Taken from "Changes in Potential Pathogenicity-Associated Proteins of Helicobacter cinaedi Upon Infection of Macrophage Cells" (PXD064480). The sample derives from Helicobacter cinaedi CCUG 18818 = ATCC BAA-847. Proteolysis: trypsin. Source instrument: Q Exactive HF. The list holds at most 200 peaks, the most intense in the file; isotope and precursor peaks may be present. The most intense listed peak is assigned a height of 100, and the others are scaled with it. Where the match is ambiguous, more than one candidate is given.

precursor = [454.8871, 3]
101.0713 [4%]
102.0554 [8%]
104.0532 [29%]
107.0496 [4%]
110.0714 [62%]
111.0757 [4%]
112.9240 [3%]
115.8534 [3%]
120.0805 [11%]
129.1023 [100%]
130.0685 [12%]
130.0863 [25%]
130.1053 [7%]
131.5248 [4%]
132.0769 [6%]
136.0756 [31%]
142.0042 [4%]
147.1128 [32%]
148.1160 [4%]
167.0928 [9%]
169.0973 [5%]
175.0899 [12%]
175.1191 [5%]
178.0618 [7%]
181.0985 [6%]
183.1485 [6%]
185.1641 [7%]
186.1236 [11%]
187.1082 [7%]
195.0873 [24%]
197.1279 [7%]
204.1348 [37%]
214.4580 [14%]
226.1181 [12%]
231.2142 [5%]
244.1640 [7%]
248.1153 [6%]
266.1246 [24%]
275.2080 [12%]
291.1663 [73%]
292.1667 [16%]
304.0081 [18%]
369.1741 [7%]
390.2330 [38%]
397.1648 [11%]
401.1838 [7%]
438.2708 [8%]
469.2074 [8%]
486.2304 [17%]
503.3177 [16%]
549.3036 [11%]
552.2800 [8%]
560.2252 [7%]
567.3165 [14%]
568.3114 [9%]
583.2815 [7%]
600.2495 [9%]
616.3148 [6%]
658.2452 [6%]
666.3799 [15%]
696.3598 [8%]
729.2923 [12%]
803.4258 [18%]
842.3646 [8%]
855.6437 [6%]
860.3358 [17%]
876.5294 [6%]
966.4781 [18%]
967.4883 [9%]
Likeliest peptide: MAGHYGNELVSGK (0.99)
Chemical formula: C58H91N17O19S
Explained intensity: 67%
Cleavages seen: 9 of 12
Source protein: 50S ribosomal protein L3 (rplC, A0AAI8MLM1)
Protein positions: 147-159
Species: Helicobacter cinaedi
Neutral mass: 1361.639 Da
Peaks accounted for: 102.0554 -> imm. E | 104.0532 -> imm. M | 110.0714 -> imm. H | 111.0757 -> imm. H 13C | 129.1023 -> y1-H2O | 130.0863 -> y1-NH3 | 130.1053 -> y1-H2O 13C | 136.0756 -> imm. Y | 147.1128 -> y1 | 148.1160 -> y1 13C | 167.0928 -> internal GH-CO | 175.0899 -> a2 | 186.1236 -> y2-H2O | 187.1082 -> y2-NH3 | 195.0873 -> internal GH | 204.1348 -> y2 | 266.1246 -> internal AGH | 291.1663 -> y3 | 292.1667 -> y3 13C | 390.2330 -> y4 | 397.1648 -> b4 | 503.3177 -> y5 | 552.2800 -> y10++ | 560.2252 -> b5 | 616.3148 -> y12++ | 803.4258 -> y8 | 860.3358 -> b8 | 966.4781 -> y9 | 967.4883 -> y9 13C